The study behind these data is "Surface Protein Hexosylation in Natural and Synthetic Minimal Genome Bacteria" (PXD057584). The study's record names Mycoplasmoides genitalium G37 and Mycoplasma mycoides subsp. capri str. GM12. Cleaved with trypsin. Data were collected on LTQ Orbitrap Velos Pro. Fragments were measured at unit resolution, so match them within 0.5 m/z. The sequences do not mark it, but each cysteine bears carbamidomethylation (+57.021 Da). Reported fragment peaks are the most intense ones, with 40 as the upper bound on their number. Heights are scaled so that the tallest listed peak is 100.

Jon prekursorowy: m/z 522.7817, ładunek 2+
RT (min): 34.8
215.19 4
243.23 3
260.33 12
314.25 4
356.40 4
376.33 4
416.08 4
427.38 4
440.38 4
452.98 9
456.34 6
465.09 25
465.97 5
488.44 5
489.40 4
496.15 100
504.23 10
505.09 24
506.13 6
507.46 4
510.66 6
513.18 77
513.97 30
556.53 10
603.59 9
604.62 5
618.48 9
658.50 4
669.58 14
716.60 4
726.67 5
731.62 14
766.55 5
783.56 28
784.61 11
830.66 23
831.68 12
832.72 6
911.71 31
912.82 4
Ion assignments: y_4 (376.33) | y_6 (618.48) | y_7 (731.62) | y_8 (830.66) | y_8²⁺ (416.08) | b_2 (215.19) | b_3 (314.25) | b_4 (427.38) | b_5 (556.53) | b_6 (669.58) | b_7 (726.67) | b_8 (783.56) | b_9 (911.71) | b_8-NH3 (766.55) | b_8 M+1 (784.61) | y_8 M+1 (831.68) | b_9 M+1 (912.82)
Plausible peptides:
- DVVLELGGKD (99%)
Molecular formula: C45H77N11O17; Calculated monoisotopic mass: 1043.5499 Da; Precursor mass error: -1.0 ppm; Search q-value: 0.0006; From protein: NADP-dependent glyceraldehyde-3-phosphate dehydrogenase (gapN, A0AAE2EJ73); Specificity: one end was not made by the enzyme; Order not shown by the fragments: D1-V2